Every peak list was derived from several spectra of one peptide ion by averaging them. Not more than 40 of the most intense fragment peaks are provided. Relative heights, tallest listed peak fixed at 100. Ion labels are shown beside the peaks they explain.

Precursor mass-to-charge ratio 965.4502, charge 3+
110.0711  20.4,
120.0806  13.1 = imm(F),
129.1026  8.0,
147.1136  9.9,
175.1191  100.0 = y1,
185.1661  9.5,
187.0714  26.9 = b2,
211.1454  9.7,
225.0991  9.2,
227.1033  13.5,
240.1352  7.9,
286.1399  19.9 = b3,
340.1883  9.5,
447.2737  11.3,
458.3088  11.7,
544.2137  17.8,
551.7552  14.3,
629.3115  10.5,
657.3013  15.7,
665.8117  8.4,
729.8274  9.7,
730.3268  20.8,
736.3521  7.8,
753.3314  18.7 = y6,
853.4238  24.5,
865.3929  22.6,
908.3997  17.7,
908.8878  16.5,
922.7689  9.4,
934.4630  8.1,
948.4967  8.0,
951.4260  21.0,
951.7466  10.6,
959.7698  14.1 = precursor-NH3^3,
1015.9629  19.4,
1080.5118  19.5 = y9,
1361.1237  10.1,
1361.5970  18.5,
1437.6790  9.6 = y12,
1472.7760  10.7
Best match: EGVITVEDGT[+43.0058]GLQDELDVVEGMQFDR
How sure: 0.60
Alternative assignments: none in contention

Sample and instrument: The material is from Escherichia coli. Fragmented by HCD.